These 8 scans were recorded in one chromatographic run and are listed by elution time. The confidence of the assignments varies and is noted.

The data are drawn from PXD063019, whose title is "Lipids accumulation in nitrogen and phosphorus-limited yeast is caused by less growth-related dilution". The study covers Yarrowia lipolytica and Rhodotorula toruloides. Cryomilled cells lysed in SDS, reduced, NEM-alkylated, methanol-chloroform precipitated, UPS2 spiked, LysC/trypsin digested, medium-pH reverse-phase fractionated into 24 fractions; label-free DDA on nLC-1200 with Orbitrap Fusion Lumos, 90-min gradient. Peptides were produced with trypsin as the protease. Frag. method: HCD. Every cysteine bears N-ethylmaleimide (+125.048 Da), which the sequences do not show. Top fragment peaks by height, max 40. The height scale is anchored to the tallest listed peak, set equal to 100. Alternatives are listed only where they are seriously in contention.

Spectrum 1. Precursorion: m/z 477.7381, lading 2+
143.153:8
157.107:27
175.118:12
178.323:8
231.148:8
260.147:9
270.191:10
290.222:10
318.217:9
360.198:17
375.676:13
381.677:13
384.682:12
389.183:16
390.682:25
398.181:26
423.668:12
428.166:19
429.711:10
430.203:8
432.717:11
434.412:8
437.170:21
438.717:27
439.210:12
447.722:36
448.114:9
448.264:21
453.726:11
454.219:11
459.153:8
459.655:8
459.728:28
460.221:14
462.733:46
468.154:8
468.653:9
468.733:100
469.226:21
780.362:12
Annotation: no ion series assigned
Interpretation: unknown

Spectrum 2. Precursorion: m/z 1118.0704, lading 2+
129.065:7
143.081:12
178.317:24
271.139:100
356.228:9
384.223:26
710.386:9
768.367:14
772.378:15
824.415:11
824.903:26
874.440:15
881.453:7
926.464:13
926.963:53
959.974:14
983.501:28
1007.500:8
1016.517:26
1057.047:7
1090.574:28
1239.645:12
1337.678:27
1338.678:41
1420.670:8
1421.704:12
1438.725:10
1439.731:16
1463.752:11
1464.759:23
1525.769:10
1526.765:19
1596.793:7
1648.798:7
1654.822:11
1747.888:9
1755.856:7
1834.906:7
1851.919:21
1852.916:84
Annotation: 772.378: y7 | 1337.678: y12 | 1438.725: y13 +T | 1525.769: y14 +S | 1596.793: y15 +A | 1851.919: y18 +PTG | 926.464: y18++ | 143.081: b2 +AA | 271.139: b3 +Q | 384.223: b4 +L | 710.386: b8 | 1463.752: b15 | 1421.704: y13-NH3 | 1834.906: y18-NH3 | 1007.500: b20-NH3++ | 1057.047: b21-NH3++ | 356.228: a4 | 1338.678: y12 iso1 | 1439.731: y13 iso1
Interpretation: AAQLPTGASTPSRPQPQDNIVS
Reliability: 90%
Not ruled out: none found
Theoretical neutral mass: 2234.1291 Da | Bond coverage: 8 of 21 | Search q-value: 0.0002

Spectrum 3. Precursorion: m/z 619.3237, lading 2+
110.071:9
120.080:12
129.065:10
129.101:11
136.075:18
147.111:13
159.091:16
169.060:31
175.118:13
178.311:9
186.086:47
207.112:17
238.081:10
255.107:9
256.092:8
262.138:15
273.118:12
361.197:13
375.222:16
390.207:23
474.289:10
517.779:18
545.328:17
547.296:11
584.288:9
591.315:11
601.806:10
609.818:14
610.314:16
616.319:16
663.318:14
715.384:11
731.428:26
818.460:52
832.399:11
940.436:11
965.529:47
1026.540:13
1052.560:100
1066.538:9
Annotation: 147.111: y1 +K | 262.138: y2 +D | 375.222: y3 +I | 474.289: y4 +V | 545.328: y5 +A | 731.428: y7 +SV | 818.460: y8 +S | 965.529: y9 +F | 1052.560: y10 +S | 186.086: b2 +GQ | 273.118: b3 +S | 129.101: y1-H2O | 517.779: y10-H2O++ | 169.060: b2-NH3 | 255.107: b3-H2O | 256.092: b3-NH3 | 610.314: precursor-H2O++ | 120.080: immonium F
Interpretation: GQSFSSVAVIDK
Reliability: 99%
Not ruled out: none found
Theoretical neutral mass: 1236.6350 Da | Bond coverage: 9 of 11 | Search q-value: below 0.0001

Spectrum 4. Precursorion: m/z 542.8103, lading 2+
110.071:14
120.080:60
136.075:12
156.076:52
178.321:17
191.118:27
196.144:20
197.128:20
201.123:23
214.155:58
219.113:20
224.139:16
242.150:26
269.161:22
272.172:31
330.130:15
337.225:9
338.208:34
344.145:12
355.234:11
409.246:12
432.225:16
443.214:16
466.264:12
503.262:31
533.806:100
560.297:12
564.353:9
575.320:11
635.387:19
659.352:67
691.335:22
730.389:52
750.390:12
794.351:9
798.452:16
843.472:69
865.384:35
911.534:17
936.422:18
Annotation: 156.076: y1 +H | 269.161: y2 +L | 432.225: y3 +Y | 503.262: y4 +A | 659.352: y6 +GV | 730.389: y7 +A | 843.472: y8 +L | 242.150: b2 +QI | 355.234: b3 +L | 224.139: b2-H2O | 337.225: b3-H2O | 338.208: b3-NH3 | 409.246: b4-NH3 | 466.264: b5-NH3 | 564.353: b6-H2O | 635.387: b7-H2O | 798.452: b8-H2O | 911.534: b9-H2O | 214.155: a2 | 533.806: precursor-H2O++ | 110.071: immonium H | 136.075: immonium Y
Interpretation: QILAGVAYLH
Reliability: 99%
Not ruled out: none found
Theoretical neutral mass: 1083.6077 Da | Bond coverage: 7 of 9 | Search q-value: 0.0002

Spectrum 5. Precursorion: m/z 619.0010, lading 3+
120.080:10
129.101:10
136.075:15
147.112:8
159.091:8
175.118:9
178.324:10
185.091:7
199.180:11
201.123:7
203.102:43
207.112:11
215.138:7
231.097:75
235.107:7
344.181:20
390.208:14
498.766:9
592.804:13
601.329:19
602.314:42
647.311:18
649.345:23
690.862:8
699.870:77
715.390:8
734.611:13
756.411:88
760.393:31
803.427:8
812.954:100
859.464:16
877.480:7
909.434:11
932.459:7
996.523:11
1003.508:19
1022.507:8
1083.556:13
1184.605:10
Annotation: 175.118: y1 +R | 647.311: y5 | 760.393: y6 +L | 1083.556: y9 +SHV | 1184.605: y10 +T | 592.804: y10++ | 649.345: y11++ +L | 699.870: y12++ +T | 756.411: y13++ +I | 812.954: y14++ +I | 877.480: y15++ +E | 231.097: b2 +TE | 344.181: b3 +I | 996.523: b9 | 498.766: b9++ | 690.862: y12-H2O++ | 203.102: a2 | 201.123: int. LS | 215.138: int. IT
Interpretation: TEIITLTSHVLSQQ[Deamidated]QR
Reliability: 35%
Not ruled out: TEIITLTSHVLSQQQ[Deamidated]R (30%); TEIITLTSHVLSQ[Deamidated]QQR (30%)
These differ only in where the modification sits.

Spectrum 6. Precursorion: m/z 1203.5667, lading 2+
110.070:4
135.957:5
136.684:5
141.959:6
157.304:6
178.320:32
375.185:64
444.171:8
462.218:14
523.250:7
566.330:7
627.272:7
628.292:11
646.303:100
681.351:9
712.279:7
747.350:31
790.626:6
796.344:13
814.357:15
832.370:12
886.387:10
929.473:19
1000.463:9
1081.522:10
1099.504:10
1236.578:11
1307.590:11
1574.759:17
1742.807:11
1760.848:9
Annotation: 375.185: y4 | 462.218: y5 +S | 646.303: y7 +PS | 747.350: y8 +T | 1236.578: y12 | 1307.590: y13 +A | 1574.759: y16 +PAV | 444.171: b4 | 832.370: b8 | 1000.463: b10 +PA | 1760.848: b17 | 628.292: y7-H2O | 627.272: b6-NH3 | 814.357: b8-H2O | 1081.522: b11-H2O | 1742.807: b17-H2O | 566.330: int. PAVAQV
Interpretation: QDAELSSTPAVAQVDFTPSSPTAS
Reliability: 90%
Not ruled out: none found
Theoretical neutral mass: 2405.1234 Da | Bond coverage: 9 of 23 | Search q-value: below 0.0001

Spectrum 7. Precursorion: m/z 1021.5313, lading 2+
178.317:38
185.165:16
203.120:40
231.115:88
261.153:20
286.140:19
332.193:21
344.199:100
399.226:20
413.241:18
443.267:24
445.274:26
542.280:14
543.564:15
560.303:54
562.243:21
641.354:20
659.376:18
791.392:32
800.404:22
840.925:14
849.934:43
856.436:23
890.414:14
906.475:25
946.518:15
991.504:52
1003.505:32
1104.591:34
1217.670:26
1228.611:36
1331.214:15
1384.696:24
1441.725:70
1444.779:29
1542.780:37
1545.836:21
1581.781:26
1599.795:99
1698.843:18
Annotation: 261.153: y2 +NK | 332.193: y3 +A | 445.274: y4 +L | 560.303: y5 +D | 659.376: y6 +V | 946.518: y9 +SSL | 1228.611: y11 +EH[Oxidation] | 1384.696: y13 +GV | 1441.725: y14 +G | 1542.780: y15 +T | 1599.795: y16 +G | 800.404: y16++ | 1698.843: y17 +V | 849.934: y17++ | 906.475: y18++ +L | 231.115: b2 +MV | 344.199: b3 +L | 443.267: b4 +V | 641.354: y6-H2O | 1581.781: y16-H2O | 791.392: y16-H2O++ | 840.925: y17-H2O++ | 203.120: a2 | 286.140: int. GVE
Interpretation: MVLVGTGGVEH[Oxidation]SSLVDLANK
Reliability: 75%
Not ruled out: none found

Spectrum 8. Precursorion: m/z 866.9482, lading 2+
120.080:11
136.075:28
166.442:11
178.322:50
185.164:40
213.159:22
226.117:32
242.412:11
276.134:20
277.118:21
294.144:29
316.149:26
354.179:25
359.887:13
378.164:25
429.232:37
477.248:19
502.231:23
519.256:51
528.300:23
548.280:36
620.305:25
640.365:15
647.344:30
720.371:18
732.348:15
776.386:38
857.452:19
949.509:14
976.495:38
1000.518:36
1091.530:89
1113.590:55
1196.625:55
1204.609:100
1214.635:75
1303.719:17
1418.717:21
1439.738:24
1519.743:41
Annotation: 294.144: y2 +QF | 519.256: y4 +PQ | 620.305: y5 +T | 378.164: b3 +DVY | 548.280: b5 +LG | 1000.518: b9 | 1113.590: b10 +L | 1214.635: b11 +T | 1439.738: b13 +PQ | 720.371: b13++ | 276.134: y2-H2O | 277.118: y2-NH3 | 502.231: y4-NH3 | 732.348: b7-H2O | 1196.625: b11-H2O | 647.344: b12-H2O++ | 226.117: int. PQ | 354.179: int. PQQ | 120.080: immonium F | 136.075: immonium Y
Interpretation: DVYLGTTHLLTPQQF
Reliability: 90%
Not ruled out: none found
Theoretical neutral mass: 1731.8832 Da | Bond coverage: 6 of 14 | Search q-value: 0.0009